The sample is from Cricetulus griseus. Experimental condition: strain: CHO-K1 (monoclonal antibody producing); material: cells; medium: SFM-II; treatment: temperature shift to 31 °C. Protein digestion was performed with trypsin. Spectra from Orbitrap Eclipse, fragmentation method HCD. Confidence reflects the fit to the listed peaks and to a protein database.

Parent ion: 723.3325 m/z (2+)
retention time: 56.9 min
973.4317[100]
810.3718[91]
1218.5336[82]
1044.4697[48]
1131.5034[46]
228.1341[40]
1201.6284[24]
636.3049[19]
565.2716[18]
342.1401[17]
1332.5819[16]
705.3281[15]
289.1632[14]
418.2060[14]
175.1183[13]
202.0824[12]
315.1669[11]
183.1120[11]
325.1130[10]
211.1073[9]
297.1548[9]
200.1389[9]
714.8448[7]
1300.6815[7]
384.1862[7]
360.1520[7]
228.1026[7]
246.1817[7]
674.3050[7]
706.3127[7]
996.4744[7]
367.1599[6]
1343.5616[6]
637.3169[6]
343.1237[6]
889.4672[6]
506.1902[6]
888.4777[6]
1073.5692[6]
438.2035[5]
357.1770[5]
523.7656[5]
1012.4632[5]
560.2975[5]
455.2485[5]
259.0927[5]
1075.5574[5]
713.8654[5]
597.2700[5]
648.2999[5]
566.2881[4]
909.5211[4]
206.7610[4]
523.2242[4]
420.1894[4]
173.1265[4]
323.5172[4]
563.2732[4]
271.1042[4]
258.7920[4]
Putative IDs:
1. INSSAYSSAFENR	high, 99%
Modifications: none
Calculated mass: 1444.6583 Da
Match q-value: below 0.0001
Order not fixed by the main ion series: none
Identified fragments:
175.1183: y1
200.1389: a2
202.0824: int(NS)
211.1073: b2-NH3
228.1341: b2
289.1632: y2
297.1548: b3-H2O
315.1669: b3
360.1520: int(NSSA)
384.1862: b4-H2O
418.2060: y3
565.2716: y4
636.3049: b6
705.3281: b7-H2O
706.3127: b7-NH3
810.3718: b8
973.4317: y8
1044.4697: y9
1131.5034: y10
1218.5336: y11
1332.5819: y12